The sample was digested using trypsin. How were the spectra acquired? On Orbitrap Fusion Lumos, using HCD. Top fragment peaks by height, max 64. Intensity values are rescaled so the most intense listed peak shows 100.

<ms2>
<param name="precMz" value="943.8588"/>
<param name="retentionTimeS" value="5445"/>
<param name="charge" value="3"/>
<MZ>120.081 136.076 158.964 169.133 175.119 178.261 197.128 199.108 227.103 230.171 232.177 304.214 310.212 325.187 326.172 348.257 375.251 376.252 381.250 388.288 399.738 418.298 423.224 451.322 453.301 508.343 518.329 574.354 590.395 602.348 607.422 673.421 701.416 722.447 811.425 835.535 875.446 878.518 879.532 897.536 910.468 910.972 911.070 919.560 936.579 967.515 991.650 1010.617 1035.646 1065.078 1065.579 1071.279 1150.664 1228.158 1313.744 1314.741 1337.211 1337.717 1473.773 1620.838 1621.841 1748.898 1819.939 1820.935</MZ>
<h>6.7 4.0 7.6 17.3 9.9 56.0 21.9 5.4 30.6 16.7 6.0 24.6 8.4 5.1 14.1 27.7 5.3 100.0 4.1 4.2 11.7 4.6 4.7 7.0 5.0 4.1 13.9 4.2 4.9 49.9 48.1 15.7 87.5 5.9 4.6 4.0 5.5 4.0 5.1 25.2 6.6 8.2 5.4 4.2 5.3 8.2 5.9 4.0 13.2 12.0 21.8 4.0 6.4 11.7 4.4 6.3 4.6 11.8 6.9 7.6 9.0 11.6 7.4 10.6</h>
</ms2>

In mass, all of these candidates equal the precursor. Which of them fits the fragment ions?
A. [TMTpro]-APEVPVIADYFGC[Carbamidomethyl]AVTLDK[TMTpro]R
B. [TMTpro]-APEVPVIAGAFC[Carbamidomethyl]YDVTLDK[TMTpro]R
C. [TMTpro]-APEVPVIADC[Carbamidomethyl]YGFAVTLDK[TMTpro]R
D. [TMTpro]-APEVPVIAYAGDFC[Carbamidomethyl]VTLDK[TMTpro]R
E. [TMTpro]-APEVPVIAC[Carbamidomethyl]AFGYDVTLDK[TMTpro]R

B

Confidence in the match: firm
Peaks accounted for: 120.081 [Imm-F], 136.076 [Imm-Y], 169.133 [int VP-CO], 175.119 [y(1)], 197.128 [int VP], 199.108 [int PE-CO], 227.103 [int PE], 304.214 [y(2)++], 310.212 [int PVI], 326.172 [int PEV], 348.257 [a(1)], 376.252 [b(1)], 381.250 [int PVIA], 423.224 [int PEVP], 518.329 [y(6)++], 574.354 [a(3)], 590.395 [y(2)-NH3], 602.348 [b(3)], 607.422 [y(2)], 673.421 [a(4)], 701.416 [b(4)], 722.447 [y(3)], 835.535 [y(4)], 879.532 [b(6)-H2O], 897.536 [b(6)], 910.468 [y(13)++], 910.972 [y(13)++ isotope], 919.560 [y(5)-NH3], 936.579 [y(5)], 1010.617 [b(7)], 1035.646 [y(6)], 1065.078 [y(16)++], 1065.579 [y(16)++ isotope], 1150.664 [y(7)], 1313.744 [y(8)], 1314.741 [y(8) isotope], 1473.773 [y(9)], 1620.838 [y(10)], 1621.841 [y(10) isotope], 1748.898 [y(12)], 1819.939 [y(13)], 1820.935 [y(13) isotope]